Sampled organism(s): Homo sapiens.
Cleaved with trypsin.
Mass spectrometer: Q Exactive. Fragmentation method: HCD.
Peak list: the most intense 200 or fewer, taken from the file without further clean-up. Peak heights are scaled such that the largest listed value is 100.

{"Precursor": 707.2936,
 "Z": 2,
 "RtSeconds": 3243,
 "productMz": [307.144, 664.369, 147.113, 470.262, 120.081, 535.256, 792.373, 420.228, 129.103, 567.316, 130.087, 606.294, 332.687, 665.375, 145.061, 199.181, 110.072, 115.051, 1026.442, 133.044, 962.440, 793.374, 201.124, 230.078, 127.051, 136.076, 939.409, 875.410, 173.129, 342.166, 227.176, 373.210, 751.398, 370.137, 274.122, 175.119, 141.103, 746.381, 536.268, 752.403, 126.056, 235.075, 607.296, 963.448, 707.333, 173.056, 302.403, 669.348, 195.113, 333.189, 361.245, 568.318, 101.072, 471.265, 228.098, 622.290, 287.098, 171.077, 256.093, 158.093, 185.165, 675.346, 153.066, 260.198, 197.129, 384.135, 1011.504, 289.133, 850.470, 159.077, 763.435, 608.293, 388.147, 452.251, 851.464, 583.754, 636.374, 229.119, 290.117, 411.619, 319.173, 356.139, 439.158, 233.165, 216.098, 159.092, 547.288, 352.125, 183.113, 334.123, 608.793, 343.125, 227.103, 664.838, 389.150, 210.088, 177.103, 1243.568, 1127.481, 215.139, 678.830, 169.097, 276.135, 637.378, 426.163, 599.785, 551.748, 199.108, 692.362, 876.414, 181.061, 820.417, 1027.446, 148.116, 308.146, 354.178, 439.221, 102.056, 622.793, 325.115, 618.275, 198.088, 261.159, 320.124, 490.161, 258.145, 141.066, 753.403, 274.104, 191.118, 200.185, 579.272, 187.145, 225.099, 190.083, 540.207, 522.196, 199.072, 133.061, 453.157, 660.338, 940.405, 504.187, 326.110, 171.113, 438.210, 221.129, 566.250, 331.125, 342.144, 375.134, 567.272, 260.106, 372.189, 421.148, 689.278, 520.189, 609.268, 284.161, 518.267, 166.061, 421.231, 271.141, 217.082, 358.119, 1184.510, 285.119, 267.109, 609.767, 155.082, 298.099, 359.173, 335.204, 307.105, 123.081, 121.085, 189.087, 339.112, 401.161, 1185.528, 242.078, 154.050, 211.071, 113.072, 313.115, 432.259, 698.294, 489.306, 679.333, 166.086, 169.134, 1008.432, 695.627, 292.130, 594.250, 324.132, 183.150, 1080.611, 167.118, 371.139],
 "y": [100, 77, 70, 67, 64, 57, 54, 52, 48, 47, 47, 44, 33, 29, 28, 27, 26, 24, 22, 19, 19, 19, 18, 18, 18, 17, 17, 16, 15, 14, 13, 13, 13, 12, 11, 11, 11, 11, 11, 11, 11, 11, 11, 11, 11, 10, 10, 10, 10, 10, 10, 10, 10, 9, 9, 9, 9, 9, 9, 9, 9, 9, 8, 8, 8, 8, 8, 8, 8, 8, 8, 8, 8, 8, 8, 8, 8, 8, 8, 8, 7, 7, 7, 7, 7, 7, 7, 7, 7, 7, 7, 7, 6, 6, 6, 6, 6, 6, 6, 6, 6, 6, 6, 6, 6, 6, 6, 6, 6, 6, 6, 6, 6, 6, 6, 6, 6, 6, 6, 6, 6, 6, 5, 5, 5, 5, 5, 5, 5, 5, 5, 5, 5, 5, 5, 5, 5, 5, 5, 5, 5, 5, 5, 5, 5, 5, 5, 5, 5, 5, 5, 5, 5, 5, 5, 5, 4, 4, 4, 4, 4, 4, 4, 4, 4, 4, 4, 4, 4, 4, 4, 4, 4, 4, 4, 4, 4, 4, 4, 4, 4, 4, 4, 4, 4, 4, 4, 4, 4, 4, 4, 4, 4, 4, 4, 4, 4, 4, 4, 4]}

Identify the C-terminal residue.
Lysine, written K.

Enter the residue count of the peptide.
13 residues long.

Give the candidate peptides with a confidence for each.
GGDGTSM[Oxidation]WADLC[Carbamidomethyl]K (0.99)

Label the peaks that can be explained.
115.051: b_2; 129.103: y_1-H2O; 130.087: y_1-NH3; 133.044: imm C(cam); 147.113: y_1; 148.116: y_1+i; 159.092: imm W; 230.078: b_3; 256.093: int DGT-H2O; 274.104: int DGT; 287.098: b_4; 289.133: y_2-H2O; 290.117: y_2-NH3; 307.144: y_2; 308.146: y_2+i; 331.125: int GDGT; 370.137: b_5-H2O; 371.139: b_5-H2O+i; 388.147: b_5; 389.150: int DLC[Carbamidomethyl]; 420.228: y_3; 421.231: y_3+i; 520.189: int M[Oxidation]WAD; 535.256: y_4; 583.754: y_10-H2O²⁺; 606.294: y_5; 607.296: y_5+i; 698.294: prec-H2O²⁺; 792.373: y_6; 793.374: y_6+i; 875.410: y_7-CH4SO; 876.414: y_7-CH4SO+i; 939.409: y_7; 940.405: y_7+i; 962.440: y_8-CH4SO; 963.448: y_8-CH4SO+i; 1008.432: y_8-H2O; 1026.442: y_8; 1027.446: y_8+i; 1127.481: y_9; 1184.510: y_10

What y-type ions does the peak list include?
y1, y2, y3, y4, y5, y6, y7, y8, y9 and y10.

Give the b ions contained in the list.
b2, b3, b4 and b5.

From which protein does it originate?
Complement C1q-like protein 2 (C1QL2, Q7Z5L3), residues 213 to 225 (other genes whose proteins hold it: 2).